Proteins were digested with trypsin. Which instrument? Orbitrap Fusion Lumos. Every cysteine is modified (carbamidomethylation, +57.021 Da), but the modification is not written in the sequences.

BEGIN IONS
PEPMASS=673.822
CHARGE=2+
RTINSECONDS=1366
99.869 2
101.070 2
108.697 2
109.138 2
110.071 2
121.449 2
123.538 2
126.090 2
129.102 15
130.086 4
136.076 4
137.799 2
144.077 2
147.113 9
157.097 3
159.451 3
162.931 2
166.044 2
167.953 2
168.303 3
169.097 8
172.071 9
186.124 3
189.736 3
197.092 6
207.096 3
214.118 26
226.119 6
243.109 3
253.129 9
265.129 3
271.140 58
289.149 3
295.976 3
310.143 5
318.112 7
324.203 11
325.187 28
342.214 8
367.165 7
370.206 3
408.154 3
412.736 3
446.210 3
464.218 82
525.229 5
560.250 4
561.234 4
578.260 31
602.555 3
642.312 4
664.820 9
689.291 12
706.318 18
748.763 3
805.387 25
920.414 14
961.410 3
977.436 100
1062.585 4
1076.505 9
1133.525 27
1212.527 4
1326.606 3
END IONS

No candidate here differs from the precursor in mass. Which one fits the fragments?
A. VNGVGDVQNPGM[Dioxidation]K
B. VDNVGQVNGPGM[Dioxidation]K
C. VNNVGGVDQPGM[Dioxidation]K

VNGVGDVQNPGM[Dioxidation]K, candidate A. Totals of matched b and y ions: 14 for A, 4 for B and 7 for C.

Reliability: fairly high
Marked peaks:
ion	m/z
imm. Q	101.070
y1-18	129.102
y1-17	130.086
internal-NG-28	144.077
y1	147.113
internal-GV	157.097
internal-NG	172.071
a2	186.124
b2-17	197.092
b2	214.118
internal-QN	243.109
b3-18	253.129
b3	271.140
y2	310.143
internal-PGM[Dioxidation]	318.112
a4	342.214
y3	367.165
b4	370.206
y4-18	446.210
y4	464.218
b6-17	525.229
y5-17	561.234
y5	578.260
prec-18^2+	664.820
y6-17	689.291
y6	706.318
y7	805.387
y8	920.414
y9	977.436
y10	1076.505
y11	1133.525